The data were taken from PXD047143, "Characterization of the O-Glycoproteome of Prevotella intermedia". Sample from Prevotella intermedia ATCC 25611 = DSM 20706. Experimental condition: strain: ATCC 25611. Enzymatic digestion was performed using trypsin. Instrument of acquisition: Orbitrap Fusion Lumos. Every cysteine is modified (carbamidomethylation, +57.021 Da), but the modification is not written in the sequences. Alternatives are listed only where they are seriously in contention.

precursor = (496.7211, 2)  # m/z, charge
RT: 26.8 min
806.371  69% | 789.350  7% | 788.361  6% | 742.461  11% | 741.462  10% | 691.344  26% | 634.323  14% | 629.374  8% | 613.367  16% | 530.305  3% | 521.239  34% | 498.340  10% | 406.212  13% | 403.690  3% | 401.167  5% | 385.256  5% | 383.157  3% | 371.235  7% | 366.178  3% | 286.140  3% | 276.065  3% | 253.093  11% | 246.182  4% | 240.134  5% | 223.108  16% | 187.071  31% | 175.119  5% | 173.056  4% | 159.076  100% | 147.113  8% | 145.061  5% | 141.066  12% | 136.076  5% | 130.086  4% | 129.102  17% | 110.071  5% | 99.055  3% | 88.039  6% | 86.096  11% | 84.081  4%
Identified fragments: y1 +K 147.113; y2 +V 246.182; y3 +C 406.212; y4 +D 521.239; y5 +L 634.323; y6 +G 691.344; y7 +N[Deamidated] 806.371; y7(2+) 403.690; b2 +DA 187.071; y1-18 129.102; y1-17 130.086; y7-18 788.361; y7-17 789.350; a1 88.039; a2 159.076; int(N[Deamidated]G-28) 145.061; int(N[Deamidated]G) 173.056; int(DC) 276.065; int(N[Deamidated]GL) 286.140; int(N[Deamidated]GLD) 401.167; imm. K-17 84.081; imm. L/I 86.096
Assignment: DAN[Deamidated]GLDCVK
Probability correct: 0.99
Modified residues: deamidation on N3
Elemental formula: C39H65N11O17S
Error: -0.4 ppm
Matched intensity: 73%
Measured neutral mass: 991.428 Da